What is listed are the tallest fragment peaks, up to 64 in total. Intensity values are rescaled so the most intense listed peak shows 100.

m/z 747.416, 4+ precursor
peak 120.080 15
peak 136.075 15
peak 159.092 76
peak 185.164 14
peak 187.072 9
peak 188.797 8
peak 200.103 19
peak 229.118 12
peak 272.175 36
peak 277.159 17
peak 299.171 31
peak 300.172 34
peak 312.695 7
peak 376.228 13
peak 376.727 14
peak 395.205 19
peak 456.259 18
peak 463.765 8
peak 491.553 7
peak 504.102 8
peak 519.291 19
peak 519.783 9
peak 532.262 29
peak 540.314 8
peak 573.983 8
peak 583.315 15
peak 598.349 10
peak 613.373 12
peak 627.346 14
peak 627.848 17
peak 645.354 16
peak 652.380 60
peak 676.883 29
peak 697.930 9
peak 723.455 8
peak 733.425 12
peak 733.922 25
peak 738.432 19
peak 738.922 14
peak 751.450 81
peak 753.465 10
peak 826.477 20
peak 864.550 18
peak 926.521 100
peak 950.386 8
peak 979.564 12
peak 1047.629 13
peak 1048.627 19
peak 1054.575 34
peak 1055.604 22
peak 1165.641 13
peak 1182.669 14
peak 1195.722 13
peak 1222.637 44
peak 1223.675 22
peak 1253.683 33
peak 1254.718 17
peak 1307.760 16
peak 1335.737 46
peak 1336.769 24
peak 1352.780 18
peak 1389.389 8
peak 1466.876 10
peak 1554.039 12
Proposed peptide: ARDIPVVIDADGLWLVAQQPALIHGYR (secure)
Matched intensity: 65%; Backbone bonds with an ion: 16 of 26; Protein: ATP-dependent (S)-NAD(P)H-hydrate dehydratase (NAXD, Q8IW45); Precursor neutral mass: 2985.635 Da
Assignments: 395.205 = y3, 532.262 = y4, 645.354 = y5, 926.521 = y8, 463.765 = y8++, 1054.575 = y9, 1253.683 = y11, 627.346 = y11++, 676.883 = y12++, 733.425 = y13++, 456.259 = b4, 277.159 = b5++, 652.380 = b6, 751.450 = b7, 376.228 = b7++, 979.564 = b9, 1165.641 = b11, 583.315 = b11++, 1222.637 = b12, 1335.737 = b13, 723.455 = a7, 187.072 = DA internal, 200.103 = AQ internal, 229.118 = DI internal, 272.175 = LW-CO internal, 299.171 = VAQ internal, 300.172 = LW internal, 136.075 = Y immonium, 159.092 = W immonium, 627.848 = y11++ isotope

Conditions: Organism: Homo sapiens. Peptides were generated by digestion with trypsin. Precursors were fragmented using HCD.